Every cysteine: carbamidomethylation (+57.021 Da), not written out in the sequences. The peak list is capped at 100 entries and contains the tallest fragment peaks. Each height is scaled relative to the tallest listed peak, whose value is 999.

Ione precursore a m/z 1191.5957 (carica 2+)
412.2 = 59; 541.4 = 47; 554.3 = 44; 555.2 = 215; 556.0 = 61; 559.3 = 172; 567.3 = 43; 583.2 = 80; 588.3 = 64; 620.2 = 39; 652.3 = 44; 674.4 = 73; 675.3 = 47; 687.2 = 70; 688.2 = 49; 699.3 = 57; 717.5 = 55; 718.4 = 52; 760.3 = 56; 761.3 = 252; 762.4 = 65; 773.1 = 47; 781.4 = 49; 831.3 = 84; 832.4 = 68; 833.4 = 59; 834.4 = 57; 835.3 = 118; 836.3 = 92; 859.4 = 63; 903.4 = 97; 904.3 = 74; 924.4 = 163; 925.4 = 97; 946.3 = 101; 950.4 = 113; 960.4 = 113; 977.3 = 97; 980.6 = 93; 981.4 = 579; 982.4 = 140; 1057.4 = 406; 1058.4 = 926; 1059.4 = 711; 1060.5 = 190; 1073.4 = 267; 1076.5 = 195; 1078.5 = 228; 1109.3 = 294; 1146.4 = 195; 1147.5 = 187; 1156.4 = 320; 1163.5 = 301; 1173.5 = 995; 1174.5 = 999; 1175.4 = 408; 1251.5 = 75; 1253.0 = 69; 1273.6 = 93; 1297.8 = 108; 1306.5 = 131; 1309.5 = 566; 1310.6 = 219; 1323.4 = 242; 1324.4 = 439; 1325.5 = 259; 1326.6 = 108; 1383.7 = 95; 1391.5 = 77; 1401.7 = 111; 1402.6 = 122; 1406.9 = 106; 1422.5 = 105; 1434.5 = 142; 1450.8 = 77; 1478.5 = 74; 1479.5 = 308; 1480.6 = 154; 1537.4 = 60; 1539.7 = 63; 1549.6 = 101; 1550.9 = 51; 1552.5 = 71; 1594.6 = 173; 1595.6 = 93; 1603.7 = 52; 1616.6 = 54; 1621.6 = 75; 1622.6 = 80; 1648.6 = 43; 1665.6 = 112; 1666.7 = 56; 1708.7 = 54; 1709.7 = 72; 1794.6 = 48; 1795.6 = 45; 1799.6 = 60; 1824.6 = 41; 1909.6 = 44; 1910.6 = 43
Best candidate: FLVLDEADGLLSQGYSDFINR(+10)
Confidence in the match: 0.99
Alternatives: -
PTMs: a heavy SILAC label on R21; Mass error: -0.4 ppm; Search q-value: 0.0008; Organism: Homo sapiens; Observed mass: 2381.177 Da; Residues whose order the peaks leave open: F1-L4, L11-S12, I19-R21
Peak labels:
412.2 y3
559.3 y4
761.3 y6
924.4 y7
981.4 y8
1109.3 y9
1309.5 y11
1422.5 y12
1479.5 y13
1594.6 y14
1665.6 y15
1794.6 y16
1909.6 y17
588.3 b5
903.4 b8
960.4 b9
1073.4 b10
1273.6 b12
1401.7 b13
1621.6 b15
1708.7 b16
1648.6 y15-NH3
946.3 y17-H2O(2+)
699.3 b6-H2O
1603.7 b15-H2O
760.3 a7
762.4 y6 isotope
925.4 y7 isotope
982.4 y8 isotope
1310.6 y11 isotope
1402.6 b13 isotope
1480.6 y13 isotope
1595.6 y14 isotope
1622.6 b15 isotope
1666.7 y15 isotope
1795.6 y16 isotope
1910.6 y17 isotope

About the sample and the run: Source species: Homo sapiens. Conditions of this sample: strain: 293T; material: cell lysate; extract: streptavidin affinity purification. Enzymatic digestion was performed using trypsin. Acquisition was done on LTQ Orbitrap Velos. Fragments were measured at unit resolution, so match them within 0.5 m/z.